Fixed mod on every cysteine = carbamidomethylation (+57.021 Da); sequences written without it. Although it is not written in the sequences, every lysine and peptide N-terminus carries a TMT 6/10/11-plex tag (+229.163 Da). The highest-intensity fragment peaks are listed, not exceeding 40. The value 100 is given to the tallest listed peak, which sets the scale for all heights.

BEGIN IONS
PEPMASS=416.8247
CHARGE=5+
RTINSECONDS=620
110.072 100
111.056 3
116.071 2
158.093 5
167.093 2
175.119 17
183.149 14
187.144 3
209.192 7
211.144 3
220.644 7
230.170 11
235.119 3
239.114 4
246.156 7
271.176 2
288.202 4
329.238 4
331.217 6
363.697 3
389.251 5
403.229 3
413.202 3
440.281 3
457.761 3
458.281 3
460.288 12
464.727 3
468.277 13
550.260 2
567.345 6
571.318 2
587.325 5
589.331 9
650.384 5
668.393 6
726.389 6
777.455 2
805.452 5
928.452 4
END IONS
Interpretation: THVTHHPISDHEATLR (0.50); THVTHHPLSDHEATLR (0.50)
Assignments for the leading candidate: 110.072 is immonium H; 158.093 is y1-17; 175.119 is y1; 183.149 is internal PI-28; 211.144 is internal PI; 230.170 is intact tag; 235.119 is internal HP; 239.114 is internal TH; 271.176 is y2-17; 288.202 is y2; 331.217 is b1; 363.697 is y6^2; 389.251 is y3; 403.229 is b5^2; 413.202 is internal PISD; 440.281 is a2; 460.288 is y4; 464.727 is y8^2; 468.277 is b2; 550.260 is internal PISDH; 567.345 is b3; 571.318 is y5-18; 589.331 is y5; 650.384 is b4-18; 668.393 is b4; 726.389 is y6; 777.455 is a5; 805.452 is b5; 928.452 is y8

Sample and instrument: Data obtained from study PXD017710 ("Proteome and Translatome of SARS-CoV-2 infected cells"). The sample analysed here came from Homo sapiens. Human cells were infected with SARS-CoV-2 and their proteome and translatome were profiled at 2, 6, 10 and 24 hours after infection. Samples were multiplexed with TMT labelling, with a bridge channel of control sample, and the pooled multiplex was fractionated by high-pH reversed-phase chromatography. Conditions of this sample: run type: fraction series; material: cells; fraction: 7. Protein cleavage by trypsin. Mass spectrometer: Q Exactive HF. Fragmentation method: HCD.